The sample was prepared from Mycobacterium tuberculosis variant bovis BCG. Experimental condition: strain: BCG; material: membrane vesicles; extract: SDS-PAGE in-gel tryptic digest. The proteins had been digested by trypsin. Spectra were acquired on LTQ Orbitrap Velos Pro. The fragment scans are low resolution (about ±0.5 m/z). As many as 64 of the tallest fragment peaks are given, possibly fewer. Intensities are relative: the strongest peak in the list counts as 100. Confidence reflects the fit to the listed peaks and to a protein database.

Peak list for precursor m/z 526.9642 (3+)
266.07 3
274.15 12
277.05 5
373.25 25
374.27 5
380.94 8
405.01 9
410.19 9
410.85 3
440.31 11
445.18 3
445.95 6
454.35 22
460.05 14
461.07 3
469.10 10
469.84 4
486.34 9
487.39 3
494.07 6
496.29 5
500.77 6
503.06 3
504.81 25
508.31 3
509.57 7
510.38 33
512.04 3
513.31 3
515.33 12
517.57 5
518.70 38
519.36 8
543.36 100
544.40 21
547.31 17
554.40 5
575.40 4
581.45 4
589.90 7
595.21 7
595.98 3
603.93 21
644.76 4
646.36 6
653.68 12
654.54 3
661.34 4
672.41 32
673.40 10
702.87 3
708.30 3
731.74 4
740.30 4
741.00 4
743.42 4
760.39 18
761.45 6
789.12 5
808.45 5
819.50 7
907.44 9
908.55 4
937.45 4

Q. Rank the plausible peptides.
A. VPAHVAANFEGLVVR
Reliability: very strong
Alternative assignments: n/a

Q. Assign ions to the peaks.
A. 274.15 is y2, 373.25 is y3, 486.34 is y4, 543.36 is y5, 672.41 is y6, 819.50 is y7, 410.19 is y7^2, 575.40 is b6, 646.36 is b7, 760.39 is b8, 380.94 is b8^2, 907.44 is b9, 454.35 is b9^2, 518.70 is b10^2, 603.93 is b12^2, 653.68 is b13^2, 702.87 is b14^2, 547.31 is b11^2 or a6, 374.27 is y3 M+1, 487.39 is y4 M+1, 544.40 is y5 M+1, 673.40 is y6 M+1, 761.45 is b8 M+1, 908.55 is b9 M+1

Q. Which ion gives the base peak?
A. You are looking at y5 at m/z 543.36, which corresponds to the last 5 residues (GLVVR), charge 1+.

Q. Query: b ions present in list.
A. b6, b7, b8, b9, b10, b12, b13 and b14.

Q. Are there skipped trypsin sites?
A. No missed sites.